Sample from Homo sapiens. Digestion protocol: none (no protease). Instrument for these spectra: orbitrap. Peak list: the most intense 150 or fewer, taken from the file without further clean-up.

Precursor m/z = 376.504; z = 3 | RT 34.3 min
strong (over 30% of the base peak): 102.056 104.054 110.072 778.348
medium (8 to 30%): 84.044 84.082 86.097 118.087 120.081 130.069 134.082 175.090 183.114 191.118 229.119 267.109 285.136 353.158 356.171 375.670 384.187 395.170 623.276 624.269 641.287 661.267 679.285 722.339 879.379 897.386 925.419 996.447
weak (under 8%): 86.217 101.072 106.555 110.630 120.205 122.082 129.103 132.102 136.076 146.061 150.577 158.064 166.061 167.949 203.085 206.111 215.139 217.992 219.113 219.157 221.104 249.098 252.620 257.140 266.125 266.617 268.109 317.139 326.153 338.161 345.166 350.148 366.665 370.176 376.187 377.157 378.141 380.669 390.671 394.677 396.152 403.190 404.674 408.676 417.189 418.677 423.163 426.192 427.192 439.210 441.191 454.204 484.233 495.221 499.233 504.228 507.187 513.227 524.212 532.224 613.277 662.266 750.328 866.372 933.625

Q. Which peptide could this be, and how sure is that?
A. MAFHQEHEV, 0.99

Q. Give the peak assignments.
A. 118.087: y1+, 384.187: y3+, 513.227: y4+, 641.287: y5+, 778.348: y6+, 925.419: y7+, 996.447: y8+, 203.085: b2+, 350.148: b3+, 441.191: b7++, 229.119: y2-H2O+, 495.221: y4-H2O+, 623.276: y5-H2O+, 624.269: y5-NH3+, 380.669: y6-H2O++, 454.204: y7-H2O++, 175.090: a2+, 191.118: internal AF-CO, 219.113: internal AF, 249.098: internal EH-H2O, 257.140: internal FH-CO, 266.125: internal HQ, 267.109: internal EH, 285.136: internal FH, 356.171: internal AFH, 377.157: internal HQE-H2O, 378.141: internal EHE-H2O, 395.170: internal HQE, 396.152: internal EHE, 484.233: internal AFHQ, 524.212: internal QEHE, 532.224: internal HQEH, 84.044: immonium E-H2O, 101.072: immonium Q, 102.056: immonium E, 104.054: immonium M, 110.072: immonium H, 120.081: immonium F

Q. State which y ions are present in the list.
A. y1, y3, y4, y5, y6, y7 and y8.

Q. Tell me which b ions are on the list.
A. b2, b3 and b7.

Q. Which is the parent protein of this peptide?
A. SUN domain-containing protein 1 (SUN1, O94901), residues 425 to 433.